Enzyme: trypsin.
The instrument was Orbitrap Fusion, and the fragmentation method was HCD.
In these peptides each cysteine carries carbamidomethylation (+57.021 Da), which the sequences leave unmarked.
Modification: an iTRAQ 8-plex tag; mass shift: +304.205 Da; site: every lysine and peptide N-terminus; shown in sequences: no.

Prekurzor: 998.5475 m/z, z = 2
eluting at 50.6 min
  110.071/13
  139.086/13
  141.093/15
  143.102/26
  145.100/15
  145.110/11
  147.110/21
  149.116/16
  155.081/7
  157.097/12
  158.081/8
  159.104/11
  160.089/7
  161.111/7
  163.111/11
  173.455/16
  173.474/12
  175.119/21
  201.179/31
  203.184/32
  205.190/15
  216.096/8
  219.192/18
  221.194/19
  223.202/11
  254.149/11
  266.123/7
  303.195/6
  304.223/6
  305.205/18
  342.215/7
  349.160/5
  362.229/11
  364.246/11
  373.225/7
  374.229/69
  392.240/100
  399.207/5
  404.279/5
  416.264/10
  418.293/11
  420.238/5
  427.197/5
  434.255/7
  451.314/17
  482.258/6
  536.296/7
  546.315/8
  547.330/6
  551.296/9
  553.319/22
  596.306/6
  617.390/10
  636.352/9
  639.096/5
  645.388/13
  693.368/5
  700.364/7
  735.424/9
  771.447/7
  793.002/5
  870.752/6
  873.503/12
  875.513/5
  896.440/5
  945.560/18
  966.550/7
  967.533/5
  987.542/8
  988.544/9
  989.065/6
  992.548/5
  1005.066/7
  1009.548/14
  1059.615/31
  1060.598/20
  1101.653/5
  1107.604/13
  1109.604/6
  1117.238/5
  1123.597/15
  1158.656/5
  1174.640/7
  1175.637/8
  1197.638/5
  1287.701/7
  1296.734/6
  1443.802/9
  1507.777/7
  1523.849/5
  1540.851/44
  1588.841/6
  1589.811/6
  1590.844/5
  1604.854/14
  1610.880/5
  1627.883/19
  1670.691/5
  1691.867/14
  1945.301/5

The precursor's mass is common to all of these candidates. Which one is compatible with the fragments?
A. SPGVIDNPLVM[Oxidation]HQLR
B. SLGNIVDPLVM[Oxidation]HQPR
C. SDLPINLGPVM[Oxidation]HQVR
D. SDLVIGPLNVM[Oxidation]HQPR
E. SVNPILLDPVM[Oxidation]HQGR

SPGVIDNPLVM[Oxidation]HQLR, labeled A.

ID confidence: confident
Peak identities: 110.071 [Imm-H] | 175.119 [y1] | 254.149 [internal PGV] | 364.246 [a1] | 392.240 [b1] | 416.264 [y3] | 482.258 [internal PGVID] | 536.296 [y4-NH3] | 546.315 [b3] | 553.319 [y4] | 596.306 [internal PGVIDN] | 617.390 [a4] | 636.352 [y5-CH4SO] | 645.388 [b4] | 700.364 [y5] | 735.424 [y6-CH4SO] | 873.503 [b6] | 945.560 [y8-CH4SO] | 966.550 [p-CH4SO 2+] | 987.542 [b7] | 988.544 [b7 isotope] | 992.548 [y8-NH3] | 1009.548 [y8] | 1123.597 [y9] | 1296.734 [b10] | 1443.802 [b11] | 1507.777 [y13] | 1540.851 [y14-CH4SO] | 1604.854 [y14] | 1691.867 [b13-NH3]